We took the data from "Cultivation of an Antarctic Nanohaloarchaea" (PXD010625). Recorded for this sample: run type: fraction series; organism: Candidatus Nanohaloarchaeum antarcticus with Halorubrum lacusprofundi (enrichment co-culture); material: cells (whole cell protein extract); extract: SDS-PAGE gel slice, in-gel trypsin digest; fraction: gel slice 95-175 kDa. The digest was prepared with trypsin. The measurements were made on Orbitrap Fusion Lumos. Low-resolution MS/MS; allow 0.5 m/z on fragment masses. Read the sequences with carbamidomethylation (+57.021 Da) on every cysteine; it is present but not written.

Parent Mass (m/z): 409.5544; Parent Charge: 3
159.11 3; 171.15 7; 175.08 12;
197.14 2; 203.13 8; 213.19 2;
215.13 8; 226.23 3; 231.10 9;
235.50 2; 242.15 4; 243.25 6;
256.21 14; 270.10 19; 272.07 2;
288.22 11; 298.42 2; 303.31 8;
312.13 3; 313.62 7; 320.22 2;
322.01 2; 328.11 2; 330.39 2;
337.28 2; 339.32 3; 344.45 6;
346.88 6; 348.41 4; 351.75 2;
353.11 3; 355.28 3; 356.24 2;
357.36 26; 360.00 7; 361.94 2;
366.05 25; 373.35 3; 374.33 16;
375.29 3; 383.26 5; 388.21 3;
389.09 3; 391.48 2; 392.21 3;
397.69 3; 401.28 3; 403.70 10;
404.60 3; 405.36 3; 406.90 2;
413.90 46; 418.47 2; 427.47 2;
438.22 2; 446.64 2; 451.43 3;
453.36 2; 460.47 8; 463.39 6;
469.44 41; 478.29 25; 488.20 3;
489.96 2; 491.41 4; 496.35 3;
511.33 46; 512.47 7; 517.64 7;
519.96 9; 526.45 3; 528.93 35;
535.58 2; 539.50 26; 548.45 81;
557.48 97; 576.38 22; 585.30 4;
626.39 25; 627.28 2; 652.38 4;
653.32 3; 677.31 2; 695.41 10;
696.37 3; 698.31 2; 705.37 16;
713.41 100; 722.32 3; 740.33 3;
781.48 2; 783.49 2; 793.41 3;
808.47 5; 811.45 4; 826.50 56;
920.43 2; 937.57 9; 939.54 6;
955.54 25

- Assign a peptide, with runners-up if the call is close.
  LGTELSDHAKR
Confidence: secure, 99%
Other possibilities: none

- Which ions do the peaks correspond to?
  175.08 (y(1)+ +R); 303.31 (y(2)+ +K); 374.33 (y(3)+ +A); 511.33 (y(4)+ +H); 256.21 (y(4)++); 626.39 (y(5)+ +D); 713.41 (y(6)+ +S); 357.36 (y(6)++); 826.50 (y(7)+ +L); 413.90 (y(7)++); 955.54 (y(8)+ +E); 478.29 (y(8)++); 528.93 (y(9)++ +T); 557.48 (y(10)++ +G); 171.15 (b(2)+ +LG); 401.28 (b(4)+ +TE); 695.41 (y(6)-H2O+); 937.57 (y(8)-H2O+); 469.44 (y(8)-H2O++); 519.96 (y(9)-H2O++); 548.45 (y(10)-H2O++); 383.26 (b(4)-H2O+); 496.35 (b(5)-H2O+); 403.70 (parent-H2O+++); 375.29 (y(3)+ iso1); 512.47 (y(4)+ iso1); 627.28 (y(5)+ iso1)